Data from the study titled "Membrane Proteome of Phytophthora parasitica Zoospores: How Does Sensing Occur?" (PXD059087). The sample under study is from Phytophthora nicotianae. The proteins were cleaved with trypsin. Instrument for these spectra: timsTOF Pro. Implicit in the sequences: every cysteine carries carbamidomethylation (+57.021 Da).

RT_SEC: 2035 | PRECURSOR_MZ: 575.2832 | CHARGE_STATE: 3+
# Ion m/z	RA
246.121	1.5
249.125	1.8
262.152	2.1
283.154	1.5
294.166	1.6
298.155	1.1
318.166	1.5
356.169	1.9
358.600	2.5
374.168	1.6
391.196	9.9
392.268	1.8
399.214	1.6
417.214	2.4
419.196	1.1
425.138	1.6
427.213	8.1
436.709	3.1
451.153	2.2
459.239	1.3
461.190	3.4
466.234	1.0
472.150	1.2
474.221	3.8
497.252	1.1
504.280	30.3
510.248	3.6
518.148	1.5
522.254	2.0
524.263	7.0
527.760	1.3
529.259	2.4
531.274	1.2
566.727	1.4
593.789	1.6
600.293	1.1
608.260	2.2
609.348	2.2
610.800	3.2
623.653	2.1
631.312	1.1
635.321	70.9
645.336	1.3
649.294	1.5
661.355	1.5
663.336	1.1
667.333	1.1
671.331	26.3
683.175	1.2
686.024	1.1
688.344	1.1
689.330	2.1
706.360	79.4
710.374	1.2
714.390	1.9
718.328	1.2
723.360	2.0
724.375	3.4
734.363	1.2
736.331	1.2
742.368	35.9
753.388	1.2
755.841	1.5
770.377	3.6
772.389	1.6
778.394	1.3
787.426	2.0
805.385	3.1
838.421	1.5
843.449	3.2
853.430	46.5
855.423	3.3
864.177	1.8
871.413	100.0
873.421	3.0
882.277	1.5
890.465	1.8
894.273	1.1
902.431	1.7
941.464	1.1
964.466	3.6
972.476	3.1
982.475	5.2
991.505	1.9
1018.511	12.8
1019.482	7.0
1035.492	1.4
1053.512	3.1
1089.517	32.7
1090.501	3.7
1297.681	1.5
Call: FHAAPFAEFAMLESR
Confidence in the match: 0.99
PTMs: none; Elemental formula: C80H114N20O21S; Monoisotopic mass: 1722.8188 Da; Error: +5.2 ppm; Share of listed intensity explained: 77%; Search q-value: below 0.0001; Measured neutral mass: 1722.828 Da; Order taken from the database: F1-A3, S14-R15
Fragment annotation: 262.15 -> y2, 318.17 -> y5^2, 356.17 -> b3, 374.17 -> y3-NH3, 391.20 -> y3, 399.21 -> a4, 419.20 -> int AEFA, 427.21 -> b4, 504.28 -> y4, 524.26 -> b5, 635.32 -> y5, 667.33 -> b12^2, 671.33 -> b6, 688.34 -> y6-H2O, 689.33 -> y6-NH3, 706.36 -> y6, 742.37 -> b7, 853.43 -> y7, 871.41 -> b8, 964.47 -> y8-H2O, 982.48 -> y8, 1035.49 -> y9-H2O, 1053.51 -> y9, 1089.52 -> b10